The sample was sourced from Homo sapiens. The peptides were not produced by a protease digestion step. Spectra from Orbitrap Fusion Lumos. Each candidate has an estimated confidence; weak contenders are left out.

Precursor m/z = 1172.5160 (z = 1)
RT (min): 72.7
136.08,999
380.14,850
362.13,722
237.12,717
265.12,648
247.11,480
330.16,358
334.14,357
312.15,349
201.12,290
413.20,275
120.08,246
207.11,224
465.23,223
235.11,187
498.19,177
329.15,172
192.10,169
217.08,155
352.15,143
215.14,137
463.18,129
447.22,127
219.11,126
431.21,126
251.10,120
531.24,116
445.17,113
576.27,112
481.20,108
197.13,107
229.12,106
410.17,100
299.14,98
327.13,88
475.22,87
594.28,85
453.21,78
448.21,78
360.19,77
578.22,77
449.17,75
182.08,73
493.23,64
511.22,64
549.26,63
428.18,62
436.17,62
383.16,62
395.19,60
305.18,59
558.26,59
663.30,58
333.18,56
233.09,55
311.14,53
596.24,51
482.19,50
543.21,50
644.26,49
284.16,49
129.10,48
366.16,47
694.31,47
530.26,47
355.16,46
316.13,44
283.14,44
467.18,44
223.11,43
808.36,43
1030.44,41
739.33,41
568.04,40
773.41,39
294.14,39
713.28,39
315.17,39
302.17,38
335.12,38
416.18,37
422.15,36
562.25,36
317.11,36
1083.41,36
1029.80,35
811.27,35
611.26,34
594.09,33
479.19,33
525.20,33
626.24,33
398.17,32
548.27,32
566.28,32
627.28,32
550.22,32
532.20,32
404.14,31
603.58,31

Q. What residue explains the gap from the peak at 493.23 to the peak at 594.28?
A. For a gap of 101.05, the match is threonine (T), with residue mass 101.05.

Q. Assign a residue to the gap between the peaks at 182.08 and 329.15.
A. Gap 147.07: phenylalanine (F), residue mass 147.07.

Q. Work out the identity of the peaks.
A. 136.08: imm(Y), 380.14: b3, 237.12: a2, 265.12: b2, 330.16: int(TDI), 312.15: int(TDI-H2O), 120.08: imm(F), 465.23: a4, 329.15: y2, 352.15: a3, 431.21: int(TDIT), 576.27: b5-H2O, 475.22: b4-H2O, 594.28: b5, 182.08: y1, 493.23: b4, 311.14: y2-H2O, 739.33: b6-H2O, 416.18: y3, 398.17: y3-H2O, 566.28: a5

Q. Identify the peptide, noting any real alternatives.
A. {"YTDITYSFY": "99%"}

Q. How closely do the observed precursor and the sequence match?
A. The error is +1.2 ppm, given a calculated m/z of 1172.5146.